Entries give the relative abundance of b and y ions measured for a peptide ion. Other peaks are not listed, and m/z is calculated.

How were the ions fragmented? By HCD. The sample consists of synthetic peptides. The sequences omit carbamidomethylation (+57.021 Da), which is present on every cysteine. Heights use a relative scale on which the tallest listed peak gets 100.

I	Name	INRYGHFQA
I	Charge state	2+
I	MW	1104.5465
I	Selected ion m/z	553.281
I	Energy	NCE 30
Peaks
218.114 : 24 y2
365.182 : 13 y3
371.193 : 58 b6²⁺
384.235 : 12 b3
444.727 : 61 b7²⁺
496.738 : 9 y8²⁺
502.241 : 5 y4
508.757 : 100 b8²⁺
547.299 : 10 b4
559.262 : 4 y5
604.320 : 10 b5
722.326 : 4 y6
741.379 : 84 b6
878.427 : 6 y7
888.448 : 54 b7
992.470 : 6 y8
END

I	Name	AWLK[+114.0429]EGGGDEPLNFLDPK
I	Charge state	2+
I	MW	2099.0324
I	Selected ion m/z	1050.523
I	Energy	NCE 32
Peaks
147.113 : 8 y1
244.166 : 100 y2
258.124 : 55 b2
359.193 : 10 y3
371.208 : 9 b3
472.277 : 9 y4
613.346 : 9 b4
619.345 : 12 y5
733.388 : 11 y6
742.388 : 6 b5
799.410 : 2 b6
856.431 : 2 b7
865.423 : 8 y15²⁺
913.453 : 2 b8
921.965 : 3 y16²⁺
943.525 : 25 y8
1028.480 : 4 b9
1072.567 : 10 y9
1157.522 : 7 b10
1187.594 : 4 y10
1301.637 : 9 y12
1358.659 : 34 y13
1367.659 : 3 b12
1481.702 : 2 b13
1487.701 : 26 y14
1729.839 : 2 y15
1856.881 : 3 b16
END

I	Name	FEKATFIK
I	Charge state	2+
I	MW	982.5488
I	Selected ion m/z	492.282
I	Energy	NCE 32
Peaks
147.113 : 50 y1
260.197 : 17 y2
277.118 : 27 b2
354.226 : 26 y6²⁺
407.265 : 12 y3
418.747 : 9 y7²⁺
476.250 : 10 b4
508.313 : 21 y4
577.298 : 10 b5
579.350 : 66 y5
707.445 : 100 y6
724.366 : 26 b6
836.488 : 35 y7
END

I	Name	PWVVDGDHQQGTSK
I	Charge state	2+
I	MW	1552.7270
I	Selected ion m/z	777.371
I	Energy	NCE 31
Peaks
147.113 : 3 y1
234.145 : 7 y2
284.139 : 100 b2
335.193 : 3 y3
383.208 : 47 b3
392.214 : 8 y4
479.223 : 1 y9²⁺
482.276 : 6 b4
520.273 : 9 y5
536.736 : 2 y10²⁺
586.271 : 6 y11²⁺
597.303 : 10 b5
635.805 : 14 y12²⁺
648.331 : 9 y6
728.844 : 18 y13²⁺
769.352 : 6 b7
785.390 : 23 y7
900.417 : 3 y8
906.410 : 4 b8
957.438 : 30 y9
1034.469 : 3 b9
1072.465 : 40 y10
1162.528 : 3 b10
1171.534 : 48 y11
1270.602 : 40 y12
1320.597 : 1 b12
1456.682 : 4 y13
END